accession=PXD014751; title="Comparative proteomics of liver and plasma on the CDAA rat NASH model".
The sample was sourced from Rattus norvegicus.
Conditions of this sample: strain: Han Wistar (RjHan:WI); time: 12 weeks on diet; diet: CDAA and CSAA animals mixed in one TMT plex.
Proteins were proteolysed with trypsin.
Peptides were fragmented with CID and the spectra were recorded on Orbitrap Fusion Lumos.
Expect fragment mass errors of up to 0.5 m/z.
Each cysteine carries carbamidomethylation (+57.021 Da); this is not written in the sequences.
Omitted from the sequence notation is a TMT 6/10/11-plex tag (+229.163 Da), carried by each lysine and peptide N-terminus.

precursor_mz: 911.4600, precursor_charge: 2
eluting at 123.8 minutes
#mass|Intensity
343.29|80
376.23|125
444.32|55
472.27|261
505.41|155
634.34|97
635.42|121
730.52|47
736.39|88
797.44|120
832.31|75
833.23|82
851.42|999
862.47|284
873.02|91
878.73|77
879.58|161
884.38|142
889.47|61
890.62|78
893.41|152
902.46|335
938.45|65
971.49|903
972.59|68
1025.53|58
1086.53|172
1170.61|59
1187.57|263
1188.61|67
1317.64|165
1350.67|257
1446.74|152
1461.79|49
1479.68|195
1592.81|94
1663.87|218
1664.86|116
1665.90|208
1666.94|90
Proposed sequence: LEYTDSSYEEK
Posterior probability: 99%
Calculated monoisotopic mass: 1820.9086 Da
Mass error: -1.7 ppm
Intensity explained: 73%
Bonds covered: 10 of 10
Measured neutral mass: 1820.905 Da
Identified fragments:
343.29: b1
376.23: y1
444.32: a2
472.27: b2
505.41: y2
634.34: y3
635.42: b3
736.39: b4
797.44: y4
851.42: b5
884.38: y5
902.46: precursor-H2O(2+)
938.45: b6
971.49: y6
972.59: y6 iso1
1025.53: b7
1086.53: y7
1187.57: y8
1188.61: b8
1317.64: b9
1350.67: y9
1446.74: b10
1461.79: y10-H2O
1479.68: y10